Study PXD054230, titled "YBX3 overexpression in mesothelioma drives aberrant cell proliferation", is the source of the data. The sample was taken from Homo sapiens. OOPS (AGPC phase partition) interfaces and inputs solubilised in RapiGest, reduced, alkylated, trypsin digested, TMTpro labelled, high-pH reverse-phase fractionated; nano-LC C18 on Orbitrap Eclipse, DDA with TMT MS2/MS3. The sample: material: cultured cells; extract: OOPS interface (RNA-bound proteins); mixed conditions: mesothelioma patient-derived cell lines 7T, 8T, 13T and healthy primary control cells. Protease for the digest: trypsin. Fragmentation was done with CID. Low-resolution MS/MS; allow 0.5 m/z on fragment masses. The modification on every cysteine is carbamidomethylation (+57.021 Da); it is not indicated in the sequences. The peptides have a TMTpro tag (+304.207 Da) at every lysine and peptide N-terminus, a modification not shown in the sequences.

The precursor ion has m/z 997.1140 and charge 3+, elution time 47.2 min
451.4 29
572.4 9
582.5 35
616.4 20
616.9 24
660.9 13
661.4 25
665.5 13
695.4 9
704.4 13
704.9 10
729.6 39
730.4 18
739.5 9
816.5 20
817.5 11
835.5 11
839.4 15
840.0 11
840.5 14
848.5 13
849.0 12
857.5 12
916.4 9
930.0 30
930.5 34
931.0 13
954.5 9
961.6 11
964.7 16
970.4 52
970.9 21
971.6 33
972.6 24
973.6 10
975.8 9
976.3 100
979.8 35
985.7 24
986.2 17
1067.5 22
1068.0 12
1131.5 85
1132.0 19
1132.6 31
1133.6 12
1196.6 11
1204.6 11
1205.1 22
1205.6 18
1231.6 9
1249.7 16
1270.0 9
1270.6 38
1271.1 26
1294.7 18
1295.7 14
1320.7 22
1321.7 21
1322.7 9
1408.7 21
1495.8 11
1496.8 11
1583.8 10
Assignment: QHMDSSTSAASSSNYCNQM(ox)MK
Estimated probability: 85%
Competing matches: QHMDSSTSAASSSNYCNQMM(ox)K [15%]
Same sequence; the site is what is uncertain.
Calculated monoisotopic mass: 2988.3331 Da
Cleavages seen: 13 of 20
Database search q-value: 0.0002
Protein: Ribonuclease pancreatic (RNASE1, P61823)
Residues: 37-57
Species: Bos taurus
Observed mass: 2988.320 Da
Residues the ladder does not order: Q1-D4, S5-A9
Explained peaks for the first candidate:
y6 or b18 2+ 1131.5
y3 729.6
y2 582.5
y5 971.6
b15 2+ 930.0
y1 451.4
y5 iso1 972.6
b10 1320.7
y8 1408.7
b10 iso1 1321.7
b4 816.5
y7 1294.7
y3 iso1 730.4
b9 1249.7
y7 iso1 1295.7
b10 2+ 660.9
b11 2+ 704.4
b14 2+ 848.5
y4 857.5
y11 2+ 835.5
y9 iso1 1496.8
y9 1495.8
b4 iso1 817.5
b19 2+ 1204.6
b11-H2O 2+ 695.4
b20 2+ or y20-H2O 2+ 1270.0
y5-NH3 954.5
b9-H2O 1231.6